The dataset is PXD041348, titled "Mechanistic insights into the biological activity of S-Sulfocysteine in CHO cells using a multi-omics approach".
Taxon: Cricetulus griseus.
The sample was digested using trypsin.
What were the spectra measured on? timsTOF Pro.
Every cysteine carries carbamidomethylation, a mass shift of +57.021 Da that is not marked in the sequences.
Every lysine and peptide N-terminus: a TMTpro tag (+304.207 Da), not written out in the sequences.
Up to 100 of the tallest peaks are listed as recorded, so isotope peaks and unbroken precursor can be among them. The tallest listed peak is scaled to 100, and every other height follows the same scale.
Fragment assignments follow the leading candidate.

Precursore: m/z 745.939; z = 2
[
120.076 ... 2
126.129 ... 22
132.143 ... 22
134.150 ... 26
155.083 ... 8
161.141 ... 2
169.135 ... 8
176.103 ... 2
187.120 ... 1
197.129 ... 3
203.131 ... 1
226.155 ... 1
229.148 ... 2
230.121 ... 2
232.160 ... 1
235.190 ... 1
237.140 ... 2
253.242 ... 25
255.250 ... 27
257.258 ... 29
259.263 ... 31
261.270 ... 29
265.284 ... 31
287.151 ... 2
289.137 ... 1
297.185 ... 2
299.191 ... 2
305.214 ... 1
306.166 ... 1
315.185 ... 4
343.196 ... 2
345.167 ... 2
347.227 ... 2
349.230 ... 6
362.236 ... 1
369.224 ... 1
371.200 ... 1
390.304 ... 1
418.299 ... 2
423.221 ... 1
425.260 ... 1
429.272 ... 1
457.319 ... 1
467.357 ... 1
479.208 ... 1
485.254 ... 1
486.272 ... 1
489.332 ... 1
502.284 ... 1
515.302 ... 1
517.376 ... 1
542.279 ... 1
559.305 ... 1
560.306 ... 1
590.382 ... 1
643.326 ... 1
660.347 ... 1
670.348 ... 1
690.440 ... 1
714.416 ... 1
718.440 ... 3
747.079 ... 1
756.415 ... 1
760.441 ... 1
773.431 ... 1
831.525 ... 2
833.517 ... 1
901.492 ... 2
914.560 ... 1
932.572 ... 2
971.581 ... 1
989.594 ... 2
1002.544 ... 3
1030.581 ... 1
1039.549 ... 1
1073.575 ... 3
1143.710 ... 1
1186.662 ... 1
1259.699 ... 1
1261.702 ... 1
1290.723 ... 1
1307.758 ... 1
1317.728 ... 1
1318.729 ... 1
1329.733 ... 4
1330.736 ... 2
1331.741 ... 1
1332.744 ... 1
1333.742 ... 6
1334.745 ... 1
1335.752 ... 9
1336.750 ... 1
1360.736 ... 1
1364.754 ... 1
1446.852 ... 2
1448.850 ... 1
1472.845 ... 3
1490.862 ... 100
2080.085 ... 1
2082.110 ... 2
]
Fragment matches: 126.129 [reporter] | 132.143 [reporter] | 134.150 [reporter] | 305.214 [cleaved tag] | 390.304 [a1] | 418.299 [b1] | 485.254 [y4-NH3] | 489.332 [b2] | 502.284 [y4] | 542.279 [y5-NH3] | 559.305 [y5] | 560.306 [y5 isotope] | 590.382 [b3] | 643.326 [y6-NH3] | 660.347 [y6] | 718.440 [b4] | 773.431 [y7] | 831.525 [b5] | 901.492 [y8] | 914.560 [b6-H2O] | 932.572 [b6] | 971.581 [b7-H2O] | 989.594 [b7] | 1002.544 [y9] | 1073.575 [y10] | 1490.862 [precursor]
Likeliest peptide: LATQLTGPVMR [90%]
Modified residues: only the fixed ones | Molecular formula: C59[13C]7H116N16[15N]2O18S | Matched intensity: 42% | Observed mass: 1489.863 Da